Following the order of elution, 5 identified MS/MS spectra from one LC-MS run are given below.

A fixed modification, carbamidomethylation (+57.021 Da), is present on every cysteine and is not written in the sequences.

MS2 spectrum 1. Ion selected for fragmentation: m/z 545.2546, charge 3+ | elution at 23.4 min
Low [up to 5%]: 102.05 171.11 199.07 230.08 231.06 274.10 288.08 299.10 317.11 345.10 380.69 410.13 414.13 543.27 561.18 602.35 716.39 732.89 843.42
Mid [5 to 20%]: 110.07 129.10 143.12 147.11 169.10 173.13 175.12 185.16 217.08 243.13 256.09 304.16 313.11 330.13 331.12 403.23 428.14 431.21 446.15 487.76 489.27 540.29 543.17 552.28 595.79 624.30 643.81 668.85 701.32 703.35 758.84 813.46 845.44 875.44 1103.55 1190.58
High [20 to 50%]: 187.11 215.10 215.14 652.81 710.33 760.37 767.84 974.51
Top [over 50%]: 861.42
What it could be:
1) VDDGGSEITGYHVER (confident, 99%)
Share of listed intensity explained: 79%
Observed mass: 1632.742 Da
Order not shown by the fragments: none
Assignments: y(1) at 175.12; y(2) at 304.16; y(3) at 403.23; y(4) at 540.29; y(5) at 703.35; y(6) at 760.37; y(6)^2 at 380.69; y(7) at 861.42; y(7)^2 at 431.21; y(8) at 974.51; y(8)^2 at 487.76; y(9) at 1103.55; y(9)^2 at 552.28; y(10) at 1190.58; y(10)^2 at 595.79; y(11)^2 at 624.30; y(12)^2 at 652.81; y(13)^2 at 710.33; y(14)^2 at 767.84; b(2) at 215.10; b(3) at 330.13; y(7)-H2O at 843.42; y(9)-H2O^2 at 543.27; y(12)-H2O^2 at 643.81; y(13)-H2O^2 at 701.32; y(14)-H2O^2 at 758.84; a(2) at 187.11; SE-H2O internal at 199.07; IT internal at 215.14; SE internal at 217.08; DGG internal at 230.08; DD internal at 231.06; EI internal at 243.13; GSE-H2O internal at 256.09; GSE internal at 274.10; DDG internal at 288.08; DGGS internal at 317.11; GGSE internal at 331.12; DDGG internal at 345.10; imm(E) at 102.05; imm(H) at 110.07

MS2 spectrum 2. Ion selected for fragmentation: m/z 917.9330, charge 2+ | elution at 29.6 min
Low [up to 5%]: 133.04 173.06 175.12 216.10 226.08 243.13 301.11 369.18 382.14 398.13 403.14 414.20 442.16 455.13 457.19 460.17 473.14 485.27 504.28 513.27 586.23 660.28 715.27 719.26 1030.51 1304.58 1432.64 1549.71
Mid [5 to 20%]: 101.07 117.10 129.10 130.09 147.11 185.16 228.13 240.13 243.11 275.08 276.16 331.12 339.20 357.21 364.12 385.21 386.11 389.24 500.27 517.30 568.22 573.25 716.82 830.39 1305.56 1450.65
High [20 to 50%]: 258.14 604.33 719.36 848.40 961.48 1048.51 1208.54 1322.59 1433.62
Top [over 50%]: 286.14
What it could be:
1) GDIVQNCSLEDSQIEK (confident, 99%)
Share of listed intensity explained: 85%
Observed mass: 1833.851 Da
Order not shown by the fragments: G1-D2
Assignments: y(1) at 147.11; y(2) at 276.16; y(3) at 389.24; y(4) at 517.30; y(5) at 604.33; y(6) at 719.36; y(7) at 848.40; y(8) at 961.48; y(9) at 1048.51; y(10) at 1208.54; y(11) at 1322.59; y(12) at 1450.65; y(13) at 1549.71; b(2) at 173.06; b(3) at 286.14; b(4) at 385.21; b(5) at 513.27; y(1)-H2O at 129.10; y(1)-NH3 at 130.09; y(4)-NH3 at 500.27; y(7)-H2O at 830.39; y(9)-H2O at 1030.51; y(11)-H2O at 1304.58; y(11)-NH3 at 1305.56; y(12)-H2O at 1432.64; y(12)-NH3 at 1433.62; y(12)-H2O^2 at 716.82; a(3) at 258.14; a(4) at 357.21; a(5) at 485.27; SQ internal at 216.10; VQ internal at 228.13; QN internal at 243.11; LE internal at 243.13; NC internal at 275.08; DSQ internal at 331.12; QNC internal at 403.14; EDSQ internal at 460.17; imm(Q) at 101.07; imm(C(cam)) at 133.04

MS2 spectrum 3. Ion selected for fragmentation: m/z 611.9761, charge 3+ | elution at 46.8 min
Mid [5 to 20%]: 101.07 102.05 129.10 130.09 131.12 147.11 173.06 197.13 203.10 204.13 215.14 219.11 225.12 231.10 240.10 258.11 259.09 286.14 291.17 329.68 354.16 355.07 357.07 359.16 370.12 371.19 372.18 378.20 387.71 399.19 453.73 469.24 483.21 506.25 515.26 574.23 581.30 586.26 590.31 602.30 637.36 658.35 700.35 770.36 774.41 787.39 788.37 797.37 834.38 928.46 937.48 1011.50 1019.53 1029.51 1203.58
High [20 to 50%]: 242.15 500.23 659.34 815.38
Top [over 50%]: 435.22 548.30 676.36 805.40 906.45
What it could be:
1) LQEEISDLTEQLGSSGK (confident, 99%)
Share of listed intensity explained: 78%
Observed mass: 1832.906 Da
Order not shown by the fragments: L1-Q2, I5-S6
Assignments: y(1) at 147.11; y(2) at 204.13; y(3) at 291.17; y(4) at 378.20; y(5) at 435.22; y(6) at 548.30; y(7) at 676.36; y(8) at 805.40; y(9) at 906.45; y(9)^2 at 453.73; y(10) at 1019.53; b(2) at 242.15; b(3) at 371.19; b(4) at 500.23; b(6) at 700.35; b(7) at 815.38; b(8) at 928.46; b(9) at 1029.51; y(1)-H2O at 129.10; y(1)-NH3 at 130.09; y(7)-H2O at 658.35; y(7)-NH3 at 659.34; y(7)-H2O^2 at 329.68; y(8)-H2O at 787.39; y(8)-NH3 at 788.37; y(12)-H2O at 1203.58; y(12)-H2O^2 at 602.30; b(2)-NH3 at 225.12; b(3)-NH3 at 354.16; b(4)-NH3 at 483.21; b(7)-H2O at 797.37; b(9)-H2O at 1011.50; LT-H2O internal at 197.13; TE-CO internal at 203.10; LT internal at 215.14; TE internal at 231.10; QE-H2O internal at 240.10; QE internal at 258.11; EE internal at 259.09; TEQ internal at 359.16; EEI internal at 372.18; imm(Q) at 101.07; imm(E) at 102.05

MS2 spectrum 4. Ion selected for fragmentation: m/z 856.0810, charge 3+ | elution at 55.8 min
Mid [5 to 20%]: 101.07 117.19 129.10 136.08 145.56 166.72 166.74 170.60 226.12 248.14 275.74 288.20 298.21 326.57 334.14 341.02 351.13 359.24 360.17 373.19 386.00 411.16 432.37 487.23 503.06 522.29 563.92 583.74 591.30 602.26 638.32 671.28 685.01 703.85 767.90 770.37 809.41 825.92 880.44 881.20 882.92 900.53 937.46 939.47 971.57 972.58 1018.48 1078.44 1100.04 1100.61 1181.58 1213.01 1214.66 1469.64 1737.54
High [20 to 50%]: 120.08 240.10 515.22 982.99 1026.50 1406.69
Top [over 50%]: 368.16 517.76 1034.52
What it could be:
1) (-17.03)-QQQFSSLDDKPQFPGASAEFIDK (confident, 99%)
Share of listed intensity explained: 67%
Observed mass: 2565.221 Da
Order not shown by the fragments: Q1-Q2, P11-Q12, A16-E19, F20-K23
Assignments: y(4) at 522.29; y(8) at 880.44; y(9) at 937.46; y(10) at 1034.52; y(10)^2 at 517.76; y(11) at 1181.58; y(11)^2 at 591.30; y(13) at 1406.69; y(13)^2 at 703.85; y(14)^2 at 767.90; y(16)^2 at 882.92; y(17)^2 at 939.47; y(18)^2 at 982.99; y(19)^2 at 1026.50; y(20)^2 at 1100.04; b(2) at 240.10; b(3) at 368.16; b(4) at 515.22; b(5) at 602.26; y(1)-H2O at 129.10; b(3)-NH3 at 351.13; b(6)-H2O at 671.28; a(4) at 487.23; PQ internal at 226.12; PQF internal at 373.19; imm(Q) at 101.07; imm(F) at 120.08

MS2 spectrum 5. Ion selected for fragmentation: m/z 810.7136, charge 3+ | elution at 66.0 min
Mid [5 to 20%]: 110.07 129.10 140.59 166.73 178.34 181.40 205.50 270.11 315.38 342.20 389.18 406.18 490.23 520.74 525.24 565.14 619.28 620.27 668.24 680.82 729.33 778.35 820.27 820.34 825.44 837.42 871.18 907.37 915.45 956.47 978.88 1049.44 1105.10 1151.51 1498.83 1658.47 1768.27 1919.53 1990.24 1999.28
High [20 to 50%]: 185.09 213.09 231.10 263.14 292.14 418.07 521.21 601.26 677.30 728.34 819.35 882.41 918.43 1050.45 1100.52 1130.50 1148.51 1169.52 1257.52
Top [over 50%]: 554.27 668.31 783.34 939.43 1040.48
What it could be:
1) ETPSGFTVDDVIQ(+0.98)TGVDNPGHPF (probable, 90%)
2) ETPSGFTVDDVIQTGVDNPGHPF picked at isotope +1 (unlikely, 5%)
Share of listed intensity explained: 55%
Observed mass: 2429.119 Da
Order not shown by the fragments: E1-T2, P3-F6, T7-D10, P19-H21, P22-F23
Assignments (best match): y(2) at 263.14; y(5) at 554.27; y(6) at 668.31; y(7) at 783.34; y(8) at 882.41; y(9) at 939.43; y(10) at 1040.48; y(10)^2 at 520.74; y(11) at 1169.52; b(2) at 231.10; b(6) at 619.28; b(10) at 1049.44; b(11) at 1148.51; y(11)-H2O at 1151.51; b(2)-H2O at 213.09; b(6)-H2O at 601.26; b(11)-H2O at 1130.50; PS internal at 185.09; PGH internal at 292.14; VIQ(+0.98) internal at 342.20; PSGF internal at 389.18; NPGH internal at 406.18; PSGFT internal at 490.23; imm(H) at 110.07

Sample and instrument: Organism: Homo sapiens. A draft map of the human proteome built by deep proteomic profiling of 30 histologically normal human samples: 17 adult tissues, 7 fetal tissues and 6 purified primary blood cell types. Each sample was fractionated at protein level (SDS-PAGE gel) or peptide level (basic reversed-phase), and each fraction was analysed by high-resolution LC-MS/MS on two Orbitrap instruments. The sample: clinical group: histologically normal; time: adult; material: heart; extract: basic reversed-phase peptide fractionation; method: basic reversed-phase fractionation, LTQ Orbitrap Velos; fraction: 05. Fragmented using HCD.